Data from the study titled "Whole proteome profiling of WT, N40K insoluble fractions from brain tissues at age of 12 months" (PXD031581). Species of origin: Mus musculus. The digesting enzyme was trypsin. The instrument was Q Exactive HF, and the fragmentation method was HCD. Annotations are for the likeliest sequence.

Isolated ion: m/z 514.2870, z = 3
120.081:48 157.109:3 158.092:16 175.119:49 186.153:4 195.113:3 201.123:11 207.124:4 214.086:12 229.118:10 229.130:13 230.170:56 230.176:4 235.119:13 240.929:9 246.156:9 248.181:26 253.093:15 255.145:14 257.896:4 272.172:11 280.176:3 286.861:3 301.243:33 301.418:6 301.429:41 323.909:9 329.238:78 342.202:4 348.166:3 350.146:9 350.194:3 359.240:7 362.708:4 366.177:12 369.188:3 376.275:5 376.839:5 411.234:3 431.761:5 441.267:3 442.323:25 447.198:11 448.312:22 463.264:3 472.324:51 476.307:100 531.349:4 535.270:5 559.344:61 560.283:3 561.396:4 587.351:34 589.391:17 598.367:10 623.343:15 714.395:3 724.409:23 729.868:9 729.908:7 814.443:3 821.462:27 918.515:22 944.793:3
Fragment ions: immonium F (120.081) | y1-H2O (157.109) | y1-NH3 (158.092) | y1 (175.119) | PP internal (195.113) | DL-CO internal (201.123) | PH-CO internal (207.124) | DL internal (229.118) | y2-NH3 (229.130) | whole tag (230.170) | PH internal (235.119) | y2 (246.156) | HD internal (253.093) | a1 (301.243) | b1 (329.238) | DLL internal (342.202) | PHD internal (350.146) | y3 (359.240) | y6++ (362.708) | HDL internal (366.177) | y7++ (411.234) | PPHD internal (447.198) | a2 (448.312) | y4 (472.324) | b2 (476.307) | b7++ (535.270) | b3-CH4SO (559.344) | PPHDL internal (560.283) | y5 (587.351) | b3 (623.343) | y6 (724.409) | y7 (821.462) | y8 (918.515)
Proposed sequence: [TMT6plex]-VFM[Oxidation]PPHDLLAR, probability 99%
PTMs: a TMT 6/10/11-plex tag on the N-terminus and oxidation on M3
Chemical formula: C68[13C]4H114N17[15N]O17S
Theoretical neutral mass: 1539.8435 Da
Mass error: -2.8 ppm
Share of listed intensity explained: 75%
Bond coverage: 10 of 10
Protein match: RasGEF domain family, member 1A (Rasgef1a, A0A0N4SVR5)
Residues: 87-97
Residues the ladder does not order: none